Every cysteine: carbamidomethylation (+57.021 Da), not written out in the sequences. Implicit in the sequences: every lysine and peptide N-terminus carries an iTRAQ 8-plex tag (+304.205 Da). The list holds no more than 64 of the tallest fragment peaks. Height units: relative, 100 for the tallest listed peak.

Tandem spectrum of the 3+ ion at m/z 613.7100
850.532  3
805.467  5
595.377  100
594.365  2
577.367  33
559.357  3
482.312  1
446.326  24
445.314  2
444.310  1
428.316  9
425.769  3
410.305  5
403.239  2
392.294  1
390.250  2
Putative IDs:
1) FTILALAPKQE [uncertain]
Explained peaks: {"403.239": "y4^2", "805.467": "y4", "850.532": "b5"}

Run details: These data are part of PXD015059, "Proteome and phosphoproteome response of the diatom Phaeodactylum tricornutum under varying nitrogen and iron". Sampled organism(s): Phaeodactylum tricornutum. Sample details: material: cells. The digestion used trypsin. Spectra from LTQ Orbitrap Velos.